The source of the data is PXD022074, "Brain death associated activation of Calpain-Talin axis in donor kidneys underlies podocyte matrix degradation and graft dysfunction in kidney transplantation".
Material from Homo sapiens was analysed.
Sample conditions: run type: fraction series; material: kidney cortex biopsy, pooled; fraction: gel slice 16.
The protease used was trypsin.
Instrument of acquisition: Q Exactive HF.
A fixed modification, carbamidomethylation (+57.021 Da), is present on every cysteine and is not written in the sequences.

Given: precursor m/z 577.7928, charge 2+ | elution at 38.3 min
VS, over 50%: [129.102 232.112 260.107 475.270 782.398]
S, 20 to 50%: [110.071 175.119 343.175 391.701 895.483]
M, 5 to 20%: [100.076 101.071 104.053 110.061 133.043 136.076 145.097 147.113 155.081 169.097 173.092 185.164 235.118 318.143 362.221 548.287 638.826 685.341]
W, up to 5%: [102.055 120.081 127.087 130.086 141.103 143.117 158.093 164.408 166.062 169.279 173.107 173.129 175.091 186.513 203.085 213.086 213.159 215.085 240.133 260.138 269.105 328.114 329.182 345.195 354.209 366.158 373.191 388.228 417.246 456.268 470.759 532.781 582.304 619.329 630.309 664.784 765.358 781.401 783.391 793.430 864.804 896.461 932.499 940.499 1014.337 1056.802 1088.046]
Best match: CVLPHMIER
Confidence in the match: 0.99
Modified residues: only the fixed ones | Formula: C49H83N15O13S2 | Monoisotopic mass: 1153.5736 Da | Precursor mass error: -2.2 ppm | Matched intensity: 58% | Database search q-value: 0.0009 | Species: Homo sapiens | Neutral mass: 1153.571 Da | Order not shown by the fragments: C1-V2, I7-E8
Annotated peaks:
y1	175.12
y3	417.25
y4	548.29
y5	685.34
y5²⁺	343.18
y6	782.40
y6²⁺	391.70
y7	895.48
b2	260.11
b3	373.19
y1-NH3	158.09
a1	133.04
a2	232.11
a3	345.20
VL-CO internal	185.16
VL internal	213.16
PH internal	235.12
HM internal	269.11
PHM internal	366.16
immonium E	102.06
immonium M	104.05
immonium H	110.07